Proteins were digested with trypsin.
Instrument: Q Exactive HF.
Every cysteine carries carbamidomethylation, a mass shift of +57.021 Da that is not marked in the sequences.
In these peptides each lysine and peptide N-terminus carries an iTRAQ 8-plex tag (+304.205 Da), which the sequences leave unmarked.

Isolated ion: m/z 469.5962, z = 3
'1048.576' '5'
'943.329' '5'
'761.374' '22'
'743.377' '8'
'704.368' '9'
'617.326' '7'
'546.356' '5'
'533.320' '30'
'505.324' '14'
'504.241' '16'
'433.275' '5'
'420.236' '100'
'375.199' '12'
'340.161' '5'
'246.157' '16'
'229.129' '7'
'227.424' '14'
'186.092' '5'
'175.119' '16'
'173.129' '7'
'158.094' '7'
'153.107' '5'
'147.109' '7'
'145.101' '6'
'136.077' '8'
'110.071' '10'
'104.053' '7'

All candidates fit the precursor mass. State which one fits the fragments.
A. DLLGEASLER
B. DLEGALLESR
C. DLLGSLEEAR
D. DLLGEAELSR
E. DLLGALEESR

DLLGSLEEAR, labeled C.

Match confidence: 99%
Fragment assignments: y1-17 at 158.094 | y1 at 175.119 | y2-17 at 229.129 | y2 at 246.157 | y3 at 375.199 | b1 at 420.236 | y4 at 504.241 | a2 at 505.324 | b2 at 533.320 | y5 at 617.326 | y6 at 704.368 | y7-18 at 743.377 | y7 at 761.374